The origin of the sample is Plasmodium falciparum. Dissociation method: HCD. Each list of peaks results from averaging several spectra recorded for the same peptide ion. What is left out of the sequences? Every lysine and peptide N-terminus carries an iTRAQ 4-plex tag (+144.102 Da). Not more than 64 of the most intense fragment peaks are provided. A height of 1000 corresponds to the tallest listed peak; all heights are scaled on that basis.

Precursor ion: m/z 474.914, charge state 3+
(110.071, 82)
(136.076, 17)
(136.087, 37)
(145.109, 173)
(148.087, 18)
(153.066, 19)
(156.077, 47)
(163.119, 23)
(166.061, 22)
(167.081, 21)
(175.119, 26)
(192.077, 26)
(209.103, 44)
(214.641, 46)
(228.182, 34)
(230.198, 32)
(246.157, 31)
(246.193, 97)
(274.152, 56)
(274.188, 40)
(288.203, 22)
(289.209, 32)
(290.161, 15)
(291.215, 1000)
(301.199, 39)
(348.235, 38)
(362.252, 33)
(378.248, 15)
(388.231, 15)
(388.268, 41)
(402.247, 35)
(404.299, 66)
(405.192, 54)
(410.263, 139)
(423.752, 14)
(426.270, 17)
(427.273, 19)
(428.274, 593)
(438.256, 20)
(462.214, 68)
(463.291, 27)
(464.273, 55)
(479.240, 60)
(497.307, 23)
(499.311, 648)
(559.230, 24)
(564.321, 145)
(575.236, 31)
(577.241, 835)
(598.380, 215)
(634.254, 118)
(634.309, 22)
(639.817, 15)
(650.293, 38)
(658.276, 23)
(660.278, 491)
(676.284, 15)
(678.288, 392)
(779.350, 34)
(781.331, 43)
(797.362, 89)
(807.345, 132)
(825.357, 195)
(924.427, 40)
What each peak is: 291.215 [y1], 577.241 [b4], 499.311 [y3], 428.274 [y2], 660.278 [b5-H2O], 678.288 [b5], 598.380 [y4], 825.357 [b6], 145.109 [tag ion], 410.263 [y2-H2O], 807.345 [b6-H2O], 797.362 [a6], 110.071 [H immonium], 462.214 [b3], 274.152 [b1], 405.192 [b2], 214.641 [y2²⁺], 209.103 [internal AH], 274.188 [y1-NH3], 924.427 [b7], 650.293 [a5], 246.157 [a1], 559.230 [b4-H2O], 423.752 [y6²⁺]
Proposed peptides: {"EMGDTFVAHK": "secure"}
Bonds covered: 9 of 9